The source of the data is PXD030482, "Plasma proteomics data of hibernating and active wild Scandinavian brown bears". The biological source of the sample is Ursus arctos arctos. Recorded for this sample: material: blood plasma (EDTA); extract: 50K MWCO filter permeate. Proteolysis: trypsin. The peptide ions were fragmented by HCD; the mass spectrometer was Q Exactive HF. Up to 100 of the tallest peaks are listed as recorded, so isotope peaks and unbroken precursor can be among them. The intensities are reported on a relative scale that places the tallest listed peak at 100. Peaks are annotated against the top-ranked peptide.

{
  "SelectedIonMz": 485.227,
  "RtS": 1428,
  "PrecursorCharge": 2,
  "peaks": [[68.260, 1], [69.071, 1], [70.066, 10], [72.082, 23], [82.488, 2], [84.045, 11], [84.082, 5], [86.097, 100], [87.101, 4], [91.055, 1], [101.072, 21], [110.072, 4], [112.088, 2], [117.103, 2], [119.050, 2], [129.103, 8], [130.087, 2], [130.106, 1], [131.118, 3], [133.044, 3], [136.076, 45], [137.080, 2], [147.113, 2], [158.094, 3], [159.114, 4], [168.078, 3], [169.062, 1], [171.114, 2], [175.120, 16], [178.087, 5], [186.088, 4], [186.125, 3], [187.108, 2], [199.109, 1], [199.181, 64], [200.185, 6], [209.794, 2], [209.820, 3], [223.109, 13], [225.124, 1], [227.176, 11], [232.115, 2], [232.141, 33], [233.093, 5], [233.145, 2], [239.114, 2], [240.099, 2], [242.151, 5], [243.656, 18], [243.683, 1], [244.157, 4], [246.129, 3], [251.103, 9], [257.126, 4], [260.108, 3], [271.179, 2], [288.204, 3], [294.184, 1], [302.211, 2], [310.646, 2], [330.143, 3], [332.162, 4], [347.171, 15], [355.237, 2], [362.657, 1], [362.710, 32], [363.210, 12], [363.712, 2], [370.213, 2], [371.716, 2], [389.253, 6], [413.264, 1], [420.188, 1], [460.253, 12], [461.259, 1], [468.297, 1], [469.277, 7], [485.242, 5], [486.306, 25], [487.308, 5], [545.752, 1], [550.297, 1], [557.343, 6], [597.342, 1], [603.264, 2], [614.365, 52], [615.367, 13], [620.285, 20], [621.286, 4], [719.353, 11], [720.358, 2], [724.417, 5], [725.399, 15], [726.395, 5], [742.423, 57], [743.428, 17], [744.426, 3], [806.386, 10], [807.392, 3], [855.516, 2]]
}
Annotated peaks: immonium V at 72.082, immonium L/I at 86.097, immonium L/I isotope at 87.101, immonium R-NH3 at 112.088, immonium C(cam) at 133.044, immonium Y at 136.076, immonium Y isotope at 137.080, y1-NH3 at 158.094, int(SV-CO) at 159.114, y1 at 175.120, int(SV) at 187.108, a2 at 223.109, int(VC(cam)-CO) at 232.115, y2 at 232.141, b2-H2O at 233.093, y2 isotope at 233.145, b2 at 251.103, int(VC(cam)) at 260.108, y5++ at 310.646, y3-NH3 at 330.143, b3-H2O at 332.162, y3 at 347.171, y4 at 460.253, y4 isotope at 461.259, y5-NH3 at 603.264, y5 at 620.285, y5 isotope at 621.286, y6 at 719.353, y6 isotope at 720.358, y7 at 806.386, y7 isotope at 807.392
Sequence: YSVC(cam)IN(deam)GR, probability 0.99
Theoretical neutral mass: 968.4386 Da | Residues the ladder does not order: none